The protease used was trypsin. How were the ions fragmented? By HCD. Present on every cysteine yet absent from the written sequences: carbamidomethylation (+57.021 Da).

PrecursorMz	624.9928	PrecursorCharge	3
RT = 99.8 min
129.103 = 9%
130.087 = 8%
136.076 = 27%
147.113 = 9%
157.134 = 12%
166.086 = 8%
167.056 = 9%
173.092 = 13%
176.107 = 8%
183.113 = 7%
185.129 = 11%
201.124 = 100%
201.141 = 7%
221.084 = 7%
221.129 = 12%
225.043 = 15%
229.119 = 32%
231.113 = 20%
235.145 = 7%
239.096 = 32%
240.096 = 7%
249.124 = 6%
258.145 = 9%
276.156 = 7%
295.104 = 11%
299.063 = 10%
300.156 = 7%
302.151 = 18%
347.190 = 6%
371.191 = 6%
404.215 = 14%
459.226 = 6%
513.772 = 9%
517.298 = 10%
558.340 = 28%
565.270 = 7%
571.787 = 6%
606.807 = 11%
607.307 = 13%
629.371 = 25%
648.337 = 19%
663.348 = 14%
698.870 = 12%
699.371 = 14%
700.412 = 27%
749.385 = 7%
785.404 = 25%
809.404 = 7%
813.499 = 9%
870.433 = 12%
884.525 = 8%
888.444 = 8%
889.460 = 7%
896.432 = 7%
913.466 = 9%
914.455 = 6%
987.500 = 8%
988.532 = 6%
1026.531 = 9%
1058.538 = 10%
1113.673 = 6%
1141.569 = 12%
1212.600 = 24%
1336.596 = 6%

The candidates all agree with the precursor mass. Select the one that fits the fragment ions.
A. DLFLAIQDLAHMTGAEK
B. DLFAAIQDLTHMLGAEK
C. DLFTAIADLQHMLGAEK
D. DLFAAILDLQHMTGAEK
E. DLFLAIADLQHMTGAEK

C.

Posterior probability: 99%
Assignments: 201.124 is a2+; 229.119 is b2+; 785.404 is y7+; 1212.600 is y11+; 231.113 is internal-FT-H2O; 648.337 is y6+; 302.151 is internal-MLG; 404.215 is y4+; 663.348 is y12++; 699.371 is y13++ isotope; 607.307 is y11++ isotope; 173.092 is internal-TA; 157.134 is internal-AI-CO; 698.870 is y13++; 1141.569 is y10+; 221.129 is internal-FT-CO; 185.129 is internal-AI; 606.807 is y11++; 517.298 is y5+; 1026.531 is y9+; 129.103 is y1-H2O+; 147.113 is y1+; 913.466 is y8+; 513.772 is y9++; 258.145 is y2-H2O+; 130.087 is y1-NH3+; 300.156 is internal-IAD; 276.156 is y2+; 749.385 is y14++; 896.432 is y8-NH3+; 249.124 is internal-FT; 459.226 is b4-H2O+; 371.191 is internal-AIAD; 347.190 is y3+